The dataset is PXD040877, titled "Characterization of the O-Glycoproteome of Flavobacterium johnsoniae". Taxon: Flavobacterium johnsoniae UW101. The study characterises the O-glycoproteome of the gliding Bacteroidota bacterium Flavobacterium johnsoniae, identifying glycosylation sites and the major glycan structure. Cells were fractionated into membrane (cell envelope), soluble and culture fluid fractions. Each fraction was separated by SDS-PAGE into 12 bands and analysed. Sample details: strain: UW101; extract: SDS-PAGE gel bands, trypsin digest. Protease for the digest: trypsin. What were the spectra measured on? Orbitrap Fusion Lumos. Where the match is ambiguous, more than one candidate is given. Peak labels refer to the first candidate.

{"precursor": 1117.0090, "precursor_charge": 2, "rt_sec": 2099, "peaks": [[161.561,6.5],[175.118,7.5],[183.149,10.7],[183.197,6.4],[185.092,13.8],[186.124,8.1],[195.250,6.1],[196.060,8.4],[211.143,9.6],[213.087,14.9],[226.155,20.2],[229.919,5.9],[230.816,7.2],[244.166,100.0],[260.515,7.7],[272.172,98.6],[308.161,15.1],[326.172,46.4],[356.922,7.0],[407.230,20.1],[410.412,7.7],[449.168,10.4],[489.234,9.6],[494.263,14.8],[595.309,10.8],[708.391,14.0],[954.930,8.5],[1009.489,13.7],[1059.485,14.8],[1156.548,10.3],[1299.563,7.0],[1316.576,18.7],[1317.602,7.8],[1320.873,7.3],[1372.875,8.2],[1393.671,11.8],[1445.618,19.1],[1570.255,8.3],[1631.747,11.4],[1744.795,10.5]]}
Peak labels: y2 +PK at 244.166; y3 +Y at 407.230; y4 +S at 494.263; y5 +T at 595.309; y6 +L at 708.391; y9 +GED at 1009.489; y10 +F at 1156.548; y11 +C(cam) at 1316.576; y12 +E at 1445.618; y15 +NGK at 1744.795; y18^2+ +PLY at 1059.485; b2 +DP at 213.087; b3 +L at 326.172; b4 +Y at 489.234; y2-H2O at 226.155; y11-NH3 at 1299.563; b3-H2O at 308.161; a2 at 185.092; PL-CO internal at 183.149; GK internal at 186.124; PL internal at 211.143; FGED internal at 449.168
Best match: DPLYNGKEC(cam)FGEDLTSYPK
Reliability: high, 99%
Lower-ranked matches: none close
Mods: carbamidomethylation on C9 | Theoretical neutral mass: 2232.0045 Da | Precursor error: -0.5 ppm | Explained intensity: 64% | Protein: Uncharacterized conserved protein UCP016719 (Fjoh_4816, A5FAF7) | Position in protein: 311-329 | Protein's organism: Flavobacterium johnsoniae | Order not shown by the fragments: N5-K7, G11-D13, P18-K19